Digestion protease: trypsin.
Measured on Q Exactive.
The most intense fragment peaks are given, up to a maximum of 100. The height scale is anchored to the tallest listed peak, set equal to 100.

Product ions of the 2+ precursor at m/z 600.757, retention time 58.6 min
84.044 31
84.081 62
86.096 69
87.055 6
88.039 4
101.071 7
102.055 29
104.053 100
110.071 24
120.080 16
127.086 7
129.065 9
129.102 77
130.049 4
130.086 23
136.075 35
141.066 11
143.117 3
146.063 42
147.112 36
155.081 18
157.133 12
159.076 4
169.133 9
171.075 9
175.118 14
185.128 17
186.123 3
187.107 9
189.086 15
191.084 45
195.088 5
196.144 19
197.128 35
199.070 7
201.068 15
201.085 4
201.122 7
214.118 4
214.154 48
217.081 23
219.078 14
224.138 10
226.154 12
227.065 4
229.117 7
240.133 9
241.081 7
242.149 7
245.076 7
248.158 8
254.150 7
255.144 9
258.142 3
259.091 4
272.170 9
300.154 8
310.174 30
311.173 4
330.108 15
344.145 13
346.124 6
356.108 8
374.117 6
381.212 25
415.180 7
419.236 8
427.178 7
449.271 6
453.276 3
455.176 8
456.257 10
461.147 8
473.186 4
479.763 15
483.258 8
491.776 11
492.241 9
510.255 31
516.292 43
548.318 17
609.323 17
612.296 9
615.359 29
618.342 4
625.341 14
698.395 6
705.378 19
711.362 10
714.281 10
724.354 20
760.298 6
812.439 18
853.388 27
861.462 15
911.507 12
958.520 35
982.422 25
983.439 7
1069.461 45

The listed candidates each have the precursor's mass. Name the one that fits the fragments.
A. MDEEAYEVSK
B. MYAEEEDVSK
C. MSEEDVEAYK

C, peptide MSEEDVEAYK.

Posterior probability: 0.99
Assignments: 147.112 = y1; 310.174 = y2; 381.212 = y3; 510.255 = y4; 609.323 = y5; 724.354 = y6; 853.388 = y7; 982.422 = y8; 1069.461 = y9; 219.078 = b2; 129.102 = y1-H2O; 130.086 = y1-NH3; 492.241 = y4-H2O; 201.068 = b2-H2O; 330.108 = b3-H2O; 191.084 = a2; 300.154 = VEA internal; 344.145 = EDV internal; 346.124 = SEE internal; 356.108 = EED-H2O internal; 374.117 = EED internal; 415.180 = DVEA internal; 461.147 = SEED internal; 473.186 = EEDV internal; 84.044 = imm. E-H2O; 84.081 = imm. K-NH3; 88.039 = imm. D; 102.055 = imm. E; 104.053 = imm. M; 136.075 = imm. Y